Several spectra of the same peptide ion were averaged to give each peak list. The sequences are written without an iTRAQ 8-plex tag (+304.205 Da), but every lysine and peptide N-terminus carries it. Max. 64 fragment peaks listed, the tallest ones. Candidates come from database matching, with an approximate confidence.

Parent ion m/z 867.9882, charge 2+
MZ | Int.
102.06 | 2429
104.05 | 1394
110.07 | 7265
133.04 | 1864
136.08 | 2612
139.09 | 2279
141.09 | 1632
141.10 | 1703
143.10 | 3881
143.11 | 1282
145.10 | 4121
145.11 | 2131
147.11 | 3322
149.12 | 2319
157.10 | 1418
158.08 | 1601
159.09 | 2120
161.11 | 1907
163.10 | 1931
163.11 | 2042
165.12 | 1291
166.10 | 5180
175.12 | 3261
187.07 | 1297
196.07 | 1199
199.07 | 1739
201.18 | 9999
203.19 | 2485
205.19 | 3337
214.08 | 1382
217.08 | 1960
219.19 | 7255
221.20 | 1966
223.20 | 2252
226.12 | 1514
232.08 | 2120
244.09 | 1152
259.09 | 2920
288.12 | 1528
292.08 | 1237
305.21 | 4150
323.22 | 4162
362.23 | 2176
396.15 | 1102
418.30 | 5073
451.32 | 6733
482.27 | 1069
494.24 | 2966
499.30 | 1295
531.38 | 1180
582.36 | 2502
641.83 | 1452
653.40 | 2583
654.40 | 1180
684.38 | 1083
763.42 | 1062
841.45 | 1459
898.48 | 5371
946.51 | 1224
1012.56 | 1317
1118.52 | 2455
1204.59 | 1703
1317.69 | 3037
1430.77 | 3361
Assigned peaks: b1 = 418.30, intact tag = 305.21, y1 = 175.12, y11 = 1317.69, imm Y = 136.08, imm E = 102.06, y10 = 1204.59, y4 = 499.30, y8 = 946.51, b2 = 531.38, y6 = 684.38, y4-NH3 = 482.27
Candidate: LLEEYVGQPQVR
Conf.: 90%
Runners-up: n/a
Chemical formula: C71[13C]7H127N20[15N]O23; Organism: Escherichia coli; Residues whose order the peaks leave open: Y5-V6, G7-Q8, P9-V11

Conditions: Sample: Escherichia coli. Ions fragmented via HCD.